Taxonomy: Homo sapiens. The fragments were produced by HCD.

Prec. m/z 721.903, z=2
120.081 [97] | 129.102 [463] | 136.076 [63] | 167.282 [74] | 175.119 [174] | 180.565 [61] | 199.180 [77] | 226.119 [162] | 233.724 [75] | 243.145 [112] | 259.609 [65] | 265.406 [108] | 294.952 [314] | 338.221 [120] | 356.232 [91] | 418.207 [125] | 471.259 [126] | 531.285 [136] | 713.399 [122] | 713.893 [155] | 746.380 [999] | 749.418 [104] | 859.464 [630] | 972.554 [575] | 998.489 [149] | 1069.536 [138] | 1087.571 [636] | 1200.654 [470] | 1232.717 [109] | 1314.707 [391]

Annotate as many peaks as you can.
746.380 (y(6)), 1087.571 (y(9)), 859.464 (y(7)), 972.554 (y(8)), 1200.654 (y(10)), 1314.707 (y(11)), 175.119 (y(1)), 226.119 (b(2)-NH3), 531.285 (y(4)), 471.259 (b(4)), 418.207 (y(3)), 713.399 (prec-NH3++), 338.221 (b(3)-H2O), 243.145 (b(2)), 356.232 (b(3))

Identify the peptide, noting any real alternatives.
KNLDLLSQLNER, firm, 99%

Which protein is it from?
Rab5 GDP/GTP exchange factor (RABGEF1, Q9UJ41), residues 412 to 423.